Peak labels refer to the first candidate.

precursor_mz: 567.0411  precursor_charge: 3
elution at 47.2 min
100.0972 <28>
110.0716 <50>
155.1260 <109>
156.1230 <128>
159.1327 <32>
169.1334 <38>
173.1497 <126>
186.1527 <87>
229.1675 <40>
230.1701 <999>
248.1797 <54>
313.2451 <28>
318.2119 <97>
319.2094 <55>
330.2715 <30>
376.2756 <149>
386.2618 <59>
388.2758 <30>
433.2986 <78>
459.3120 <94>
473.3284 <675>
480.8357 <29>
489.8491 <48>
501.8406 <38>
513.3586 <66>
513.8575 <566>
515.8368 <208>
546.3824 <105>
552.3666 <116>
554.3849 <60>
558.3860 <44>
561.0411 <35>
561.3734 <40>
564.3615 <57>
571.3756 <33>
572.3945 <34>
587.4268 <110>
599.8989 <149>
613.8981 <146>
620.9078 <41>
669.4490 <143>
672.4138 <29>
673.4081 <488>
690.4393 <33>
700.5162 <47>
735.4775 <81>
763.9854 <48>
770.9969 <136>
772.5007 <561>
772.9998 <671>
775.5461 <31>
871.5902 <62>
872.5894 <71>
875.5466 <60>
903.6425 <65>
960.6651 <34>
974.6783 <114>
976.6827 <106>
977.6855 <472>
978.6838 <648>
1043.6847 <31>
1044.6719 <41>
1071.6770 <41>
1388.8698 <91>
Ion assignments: 376.2756 y1; 473.3284 y2; 572.3945 y3; 669.4490 y4; 513.8575 y5++; 571.3756 y6++; 620.9078 y7++; 459.3120 b2; 558.3860 b3; 673.4081 b4; 515.8368 b5++; 564.3615 b6++; 613.8981 b7++; 554.3849 y3-H2O; 561.0411 prec-H2O+++; 230.1701 intact tag; 561.3734 prec-H2O+++ isotope
Peptide candidates:
* TK(tmt)VDK(tmt)PVPK(tmt) 99%
Elemental formula: C70[13C]12H142N15[15N]3O19; Theoretical neutral mass: 1698.1012 Da; Mass error: +0.1 ppm

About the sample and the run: Taxon: Canis lupus familiaris. Sample details: material: cerebrospinal fluid; multiplexed groups: intervertebral disc herniation and healthy control, with pooled internal standard. The proteins had been digested by trypsin. The instrument in this experiment was Q Exactive Plus.